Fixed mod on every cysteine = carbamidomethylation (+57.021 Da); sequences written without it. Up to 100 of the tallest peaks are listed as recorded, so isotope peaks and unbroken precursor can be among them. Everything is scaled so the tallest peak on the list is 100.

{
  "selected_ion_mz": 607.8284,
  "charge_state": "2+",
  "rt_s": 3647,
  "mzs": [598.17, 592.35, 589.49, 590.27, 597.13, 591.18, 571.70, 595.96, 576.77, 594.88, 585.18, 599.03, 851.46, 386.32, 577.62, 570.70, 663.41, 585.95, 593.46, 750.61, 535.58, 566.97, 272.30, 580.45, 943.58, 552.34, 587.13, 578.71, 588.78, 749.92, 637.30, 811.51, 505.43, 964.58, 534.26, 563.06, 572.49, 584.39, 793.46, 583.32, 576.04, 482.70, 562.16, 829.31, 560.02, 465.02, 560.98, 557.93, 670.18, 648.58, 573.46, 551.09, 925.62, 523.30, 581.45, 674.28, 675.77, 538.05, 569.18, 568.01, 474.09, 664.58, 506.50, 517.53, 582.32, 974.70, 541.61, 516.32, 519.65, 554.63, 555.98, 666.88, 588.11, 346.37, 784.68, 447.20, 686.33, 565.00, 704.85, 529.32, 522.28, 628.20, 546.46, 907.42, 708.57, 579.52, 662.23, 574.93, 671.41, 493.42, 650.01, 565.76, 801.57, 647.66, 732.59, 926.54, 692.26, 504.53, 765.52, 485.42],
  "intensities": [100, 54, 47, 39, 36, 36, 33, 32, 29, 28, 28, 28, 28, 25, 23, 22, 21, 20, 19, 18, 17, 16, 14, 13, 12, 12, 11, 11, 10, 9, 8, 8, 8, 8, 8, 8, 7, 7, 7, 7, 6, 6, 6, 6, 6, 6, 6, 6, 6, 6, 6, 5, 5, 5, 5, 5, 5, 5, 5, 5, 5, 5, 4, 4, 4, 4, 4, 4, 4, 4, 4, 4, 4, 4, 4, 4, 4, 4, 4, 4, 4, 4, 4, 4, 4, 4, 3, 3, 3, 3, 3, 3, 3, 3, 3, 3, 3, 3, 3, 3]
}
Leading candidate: YSITSASLNPR[+6.0201] 75%
Explained peaks: 447.20 b4-H2O, 505.43 y4, 534.26 b5-H2O, 552.34 b5, 592.35 y5, 593.46 y5 isotope, 663.41 y6, 664.58 y6 isotope, 750.61 y7, 851.46 y8, 964.58 y9

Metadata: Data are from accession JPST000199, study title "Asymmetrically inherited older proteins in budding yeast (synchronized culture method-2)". This sample is of Saccharomyces cerevisiae origin. The study seeks yeast proteins whose older copies are preferentially retained by mother cells at division, which may contribute to replicative aging. Virgin G1 cells were grown through one synchronized cycle while newly synthesized proteins were labelled with stable-isotope amino acids; mother and daughter cells were then separated and their proteomes analysed in three datasets, each fractionated. Sample conditions: run type: fraction series; material: mother cells; time: one synchronized cell cycle from virgin G1 cells; fraction: 22. For digestion, trypsin was used. The instrument used was LTQ Orbitrap. Fragment masses are of low resolution, good to about 0.5 m/z.